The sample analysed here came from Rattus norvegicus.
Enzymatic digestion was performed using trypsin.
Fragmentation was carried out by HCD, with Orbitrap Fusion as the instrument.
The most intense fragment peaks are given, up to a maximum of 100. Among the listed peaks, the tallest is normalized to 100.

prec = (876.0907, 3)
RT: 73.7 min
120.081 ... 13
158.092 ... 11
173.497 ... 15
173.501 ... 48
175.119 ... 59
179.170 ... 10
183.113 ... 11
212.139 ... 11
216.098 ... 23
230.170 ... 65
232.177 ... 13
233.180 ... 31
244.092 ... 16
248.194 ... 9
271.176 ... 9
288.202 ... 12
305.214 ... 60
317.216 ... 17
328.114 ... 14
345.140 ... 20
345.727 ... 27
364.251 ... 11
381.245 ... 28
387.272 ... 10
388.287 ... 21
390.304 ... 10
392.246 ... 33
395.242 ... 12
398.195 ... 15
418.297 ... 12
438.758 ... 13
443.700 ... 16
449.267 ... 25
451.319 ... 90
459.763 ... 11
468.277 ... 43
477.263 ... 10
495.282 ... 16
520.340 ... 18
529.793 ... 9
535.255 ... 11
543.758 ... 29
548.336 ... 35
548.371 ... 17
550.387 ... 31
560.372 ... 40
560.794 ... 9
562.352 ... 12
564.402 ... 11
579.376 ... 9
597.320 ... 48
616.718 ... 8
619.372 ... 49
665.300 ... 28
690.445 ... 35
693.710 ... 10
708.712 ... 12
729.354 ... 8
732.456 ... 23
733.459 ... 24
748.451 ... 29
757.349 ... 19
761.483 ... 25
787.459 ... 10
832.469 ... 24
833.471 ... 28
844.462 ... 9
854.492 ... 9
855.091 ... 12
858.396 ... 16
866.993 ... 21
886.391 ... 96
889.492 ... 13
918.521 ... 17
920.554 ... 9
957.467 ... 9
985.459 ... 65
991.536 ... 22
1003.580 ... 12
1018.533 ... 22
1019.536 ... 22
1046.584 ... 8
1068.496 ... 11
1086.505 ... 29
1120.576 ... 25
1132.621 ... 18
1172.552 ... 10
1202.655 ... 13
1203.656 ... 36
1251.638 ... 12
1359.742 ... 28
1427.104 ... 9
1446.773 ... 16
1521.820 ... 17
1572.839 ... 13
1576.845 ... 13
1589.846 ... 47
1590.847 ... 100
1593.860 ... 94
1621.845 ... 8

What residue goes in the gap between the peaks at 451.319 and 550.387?
The difference is 99.068, which corresponds to valine (V), residue mass 99.068.

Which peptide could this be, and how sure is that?
[TMTpro]-YEC[Carbamidomethyl]EVTNELEDDAGM[Oxidation]VK[TMTpro]
Probability: 99%

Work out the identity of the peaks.
451.319 y1
550.387 y2
468.277 b1
597.320 b2
757.349 b3
886.391 b4
985.459 b5
1086.505 b6
690.445 y4-CH4SO
761.483 y5-CH4SO
991.536 y7-CH4SO
1120.576 y8-CH4SO
1068.496 b6-H2O
729.354 a3
858.396 a4
957.467 a5
305.214 tag ion

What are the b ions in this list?
b1, b2, b3, b4, b5 and b6.

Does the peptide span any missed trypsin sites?
There are none.